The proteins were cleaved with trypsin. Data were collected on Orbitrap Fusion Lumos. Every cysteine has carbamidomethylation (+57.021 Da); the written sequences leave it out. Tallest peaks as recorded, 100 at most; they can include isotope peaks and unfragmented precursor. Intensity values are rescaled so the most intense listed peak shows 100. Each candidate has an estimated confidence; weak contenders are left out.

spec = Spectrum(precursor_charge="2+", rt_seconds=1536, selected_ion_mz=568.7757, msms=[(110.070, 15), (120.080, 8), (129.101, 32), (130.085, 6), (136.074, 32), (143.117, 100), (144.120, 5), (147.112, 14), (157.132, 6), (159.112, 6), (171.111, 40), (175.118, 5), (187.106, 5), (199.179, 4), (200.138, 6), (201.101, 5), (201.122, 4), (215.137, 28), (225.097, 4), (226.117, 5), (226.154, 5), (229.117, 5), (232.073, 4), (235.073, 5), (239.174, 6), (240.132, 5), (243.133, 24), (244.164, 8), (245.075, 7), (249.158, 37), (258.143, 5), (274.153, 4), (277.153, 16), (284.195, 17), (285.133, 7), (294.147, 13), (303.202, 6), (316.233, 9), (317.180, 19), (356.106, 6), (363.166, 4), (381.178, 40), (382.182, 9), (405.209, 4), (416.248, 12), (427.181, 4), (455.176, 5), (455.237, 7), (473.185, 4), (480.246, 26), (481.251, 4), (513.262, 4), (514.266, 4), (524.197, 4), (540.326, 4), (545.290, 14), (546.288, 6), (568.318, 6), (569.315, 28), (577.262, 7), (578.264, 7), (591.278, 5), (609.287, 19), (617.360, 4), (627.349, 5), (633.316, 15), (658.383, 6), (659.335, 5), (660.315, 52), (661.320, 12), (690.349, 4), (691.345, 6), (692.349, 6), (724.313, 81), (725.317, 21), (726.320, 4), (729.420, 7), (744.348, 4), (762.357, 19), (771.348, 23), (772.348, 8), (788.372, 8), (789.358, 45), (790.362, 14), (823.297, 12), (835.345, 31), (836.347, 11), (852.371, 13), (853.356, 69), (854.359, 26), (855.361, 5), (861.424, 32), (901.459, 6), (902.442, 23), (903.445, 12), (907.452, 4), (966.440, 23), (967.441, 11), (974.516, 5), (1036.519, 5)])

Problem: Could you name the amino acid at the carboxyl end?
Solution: Lysine [K].

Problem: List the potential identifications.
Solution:
  GIIEN[Deamidated]EVSM[Oxidation]K - 99%

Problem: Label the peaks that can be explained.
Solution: 147.112 (y_1); 294.147 (y_2); 381.178 (y_3); 480.246 (y_4); 609.287 (y_5); 724.313 (y_6); 853.356 (y_7); 427.181 (y_7²⁺); 966.440 (y_8); 171.111 (b_2); 284.195 (b_3); 129.101 (y_1-H2O); 130.085 (y_1-NH3); 317.180 (y_3-CH4SO); 363.166 (y_3-H2O); 416.248 (y_4-CH4SO); 545.290 (y_5-CH4SO); 591.278 (y_5-H2O); 660.315 (y_6-CH4SO); 789.358 (y_7-CH4SO); 835.345 (y_7-H2O); 902.442 (y_8-CH4SO); 143.117 (a_2); 473.185 (int EN[Deamidated]EV); 144.120 (a_2 isotope); 382.182 (y_3 isotope); 481.251 (y_4 isotope); 546.288 (y_5-CH4SO isotope); 661.320 (y_6-CH4SO isotope); 725.317 (y_6 isotope); 726.320 (y_6 2nd isotope); 790.362 (y_7-CH4SO isotope); 836.347 (y_7-H2O isotope); 854.359 (y_7 isotope); 855.361 (y_7 2nd isotope); 903.445 (y_8-CH4SO isotope); 967.441 (y_8 isotope)